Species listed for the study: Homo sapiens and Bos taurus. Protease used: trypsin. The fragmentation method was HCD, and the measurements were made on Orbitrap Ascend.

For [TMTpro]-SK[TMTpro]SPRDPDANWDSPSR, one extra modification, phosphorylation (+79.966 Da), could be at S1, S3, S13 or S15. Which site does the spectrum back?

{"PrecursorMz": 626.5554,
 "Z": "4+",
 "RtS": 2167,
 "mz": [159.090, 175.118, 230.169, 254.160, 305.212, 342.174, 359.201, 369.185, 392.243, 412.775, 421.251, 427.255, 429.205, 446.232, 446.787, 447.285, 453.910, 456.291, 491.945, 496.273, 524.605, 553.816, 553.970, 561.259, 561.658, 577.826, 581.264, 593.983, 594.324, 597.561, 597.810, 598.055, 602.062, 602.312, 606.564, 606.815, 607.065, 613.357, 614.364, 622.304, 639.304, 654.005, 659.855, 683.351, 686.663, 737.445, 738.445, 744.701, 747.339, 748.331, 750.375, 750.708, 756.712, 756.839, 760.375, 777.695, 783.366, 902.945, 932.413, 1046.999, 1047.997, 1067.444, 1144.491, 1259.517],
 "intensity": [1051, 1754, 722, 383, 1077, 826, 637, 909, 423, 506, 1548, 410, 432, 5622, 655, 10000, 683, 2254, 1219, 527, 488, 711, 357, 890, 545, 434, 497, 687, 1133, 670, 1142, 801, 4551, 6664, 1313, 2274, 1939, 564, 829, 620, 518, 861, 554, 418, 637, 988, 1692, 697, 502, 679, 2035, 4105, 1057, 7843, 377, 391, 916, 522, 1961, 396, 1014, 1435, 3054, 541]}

The modification is placed on S3, which gives [TMTpro]-SK[TMTpro]S[Phospho]PRDPDANWDSPSR. Checked against b1 at 392.243 and b2 2+ at 412.775: S3 fits, no fit for S1. The evidence from y4 at 446.232, y13 2+ at 756.839 and y10 at 1144.491 fits S3 and not S13. The ions y4 at 446.232, y13 2+ at 756.839 and y10 at 1144.491 fit S3 and not S15.

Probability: 99%
Identified fragments: [(447.285, "b3-H3PO4 2+"), (756.839, "y13 2+"), (602.312, "prec-H3PO4 4+ isotope"), (446.232, "y4"), (602.062, "prec-H3PO4 4+"), (1144.491, "y10"), (932.413, "y8"), (175.118, "y1"), (305.212, "intact tag"), (159.090, "imm W"), (369.185, "internal-PRD"), (561.259, "y5"), (342.174, "y3-NH3"), (453.910, "b6 3+"), (748.331, "y13-NH3 2+"), (359.201, "y3"), (686.663, "b12 3+"), (622.304, "prec-NH3 4+"), (1259.517, "y11"), (496.273, "b3 2+"), (412.775, "b2 2+"), (747.339, "y6"), (581.264, "internal-PRDPD"), (524.605, "b8 3+"), (429.205, "y4-NH3"), (392.243, "b1"), (254.160, "internal-PR")]